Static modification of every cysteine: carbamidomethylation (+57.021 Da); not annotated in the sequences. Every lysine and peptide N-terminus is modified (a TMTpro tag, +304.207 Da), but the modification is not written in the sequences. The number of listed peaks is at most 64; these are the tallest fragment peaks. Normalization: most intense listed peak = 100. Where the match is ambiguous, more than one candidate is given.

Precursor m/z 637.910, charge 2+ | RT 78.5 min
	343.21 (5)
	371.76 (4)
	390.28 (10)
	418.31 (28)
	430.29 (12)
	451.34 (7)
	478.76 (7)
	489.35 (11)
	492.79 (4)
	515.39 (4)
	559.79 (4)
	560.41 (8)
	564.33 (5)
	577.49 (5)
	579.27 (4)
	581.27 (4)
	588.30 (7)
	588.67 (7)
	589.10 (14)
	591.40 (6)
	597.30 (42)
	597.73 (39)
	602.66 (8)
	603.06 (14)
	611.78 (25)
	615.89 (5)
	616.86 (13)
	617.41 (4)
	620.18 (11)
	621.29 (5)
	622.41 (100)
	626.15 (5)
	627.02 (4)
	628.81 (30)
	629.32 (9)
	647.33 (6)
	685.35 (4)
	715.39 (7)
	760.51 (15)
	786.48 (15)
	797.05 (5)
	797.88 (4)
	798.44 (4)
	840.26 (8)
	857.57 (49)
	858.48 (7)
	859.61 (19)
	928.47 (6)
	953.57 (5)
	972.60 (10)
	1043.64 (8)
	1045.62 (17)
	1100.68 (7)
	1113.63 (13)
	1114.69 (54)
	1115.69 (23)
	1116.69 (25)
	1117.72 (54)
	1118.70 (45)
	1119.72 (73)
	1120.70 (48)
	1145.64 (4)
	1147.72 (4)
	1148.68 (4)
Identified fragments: [(857.57, "y9"), (628.81, "prec-18^2"), (418.31, "b1"), (859.61, "b6"), (760.51, "b5"), (786.48, "y8"), (489.35, "b2"), (972.60, "b7"), (390.28, "a1"), (1043.64, "b8"), (560.41, "b3"), (715.39, "y7"), (1100.68, "b9"), (858.48, "y9 M+1"), (647.33, "b4"), (515.39, "y5")]
Match: LAASLVLAGR
Probability: 0.80
Other possibilities: LAASIVLAGR - 0.20
Measured neutral mass: 1273.805 Da

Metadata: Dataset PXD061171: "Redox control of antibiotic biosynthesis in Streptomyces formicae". Species sampled: Streptomyces formicae. Conditions of this sample: material: whole-cell biomass; medium: SFM agar; time: 5 days growth. Digestion was done with trypsin. Mass spectrometer: Orbitrap Eclipse. Fragmentation method: CID. Fragment masses are of low resolution, good to about 0.5 m/z.